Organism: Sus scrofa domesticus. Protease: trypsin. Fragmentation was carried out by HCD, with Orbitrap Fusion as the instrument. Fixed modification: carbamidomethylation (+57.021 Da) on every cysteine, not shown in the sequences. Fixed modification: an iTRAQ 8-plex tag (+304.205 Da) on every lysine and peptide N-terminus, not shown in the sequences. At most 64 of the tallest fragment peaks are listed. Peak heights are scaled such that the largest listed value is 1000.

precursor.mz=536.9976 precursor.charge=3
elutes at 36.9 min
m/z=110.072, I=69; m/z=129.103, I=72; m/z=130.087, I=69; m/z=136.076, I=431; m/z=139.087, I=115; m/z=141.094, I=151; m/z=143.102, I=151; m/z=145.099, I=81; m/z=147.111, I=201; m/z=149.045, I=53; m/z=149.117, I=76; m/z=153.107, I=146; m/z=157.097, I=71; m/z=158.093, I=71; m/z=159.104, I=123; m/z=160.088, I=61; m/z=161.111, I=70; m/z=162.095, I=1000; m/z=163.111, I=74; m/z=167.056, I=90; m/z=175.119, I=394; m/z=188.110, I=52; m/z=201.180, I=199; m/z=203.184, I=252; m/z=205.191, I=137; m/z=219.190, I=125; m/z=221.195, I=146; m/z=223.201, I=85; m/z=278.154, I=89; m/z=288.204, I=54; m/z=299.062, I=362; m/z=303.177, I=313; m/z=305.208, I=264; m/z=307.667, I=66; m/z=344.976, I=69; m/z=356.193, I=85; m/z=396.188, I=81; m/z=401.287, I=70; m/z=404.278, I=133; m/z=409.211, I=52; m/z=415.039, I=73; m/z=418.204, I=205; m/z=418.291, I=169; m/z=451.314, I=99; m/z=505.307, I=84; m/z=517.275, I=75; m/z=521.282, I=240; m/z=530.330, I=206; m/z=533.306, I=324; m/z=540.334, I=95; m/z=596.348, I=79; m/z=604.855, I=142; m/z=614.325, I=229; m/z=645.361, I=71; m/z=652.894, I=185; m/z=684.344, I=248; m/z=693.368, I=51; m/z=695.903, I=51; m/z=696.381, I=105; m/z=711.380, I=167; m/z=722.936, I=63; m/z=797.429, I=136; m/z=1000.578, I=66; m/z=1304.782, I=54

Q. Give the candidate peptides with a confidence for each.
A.
  INKDELIR: 99%

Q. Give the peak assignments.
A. y(1)-NH3+ (158.093); y(1)+ (175.119); y(2)+ (288.204); y(3)+ (401.287); b(1)+ (418.291); y(4)+ (530.330); b(4)++ (540.334); y(7)++ (596.348); b(5)++ (604.855); y(5)+ (645.361); b(6)-NH3++ (652.894); b(6)-NH3+ (1304.782)

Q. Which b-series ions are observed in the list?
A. b1, b4 and b5.

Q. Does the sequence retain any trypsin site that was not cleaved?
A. Missed sites: 1, after K3.

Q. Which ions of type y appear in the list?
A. y1, y2, y3, y4, y5 and y7.

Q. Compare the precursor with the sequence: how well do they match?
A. A theoretical m/z of 537.0013 puts the error at -6.9 ppm.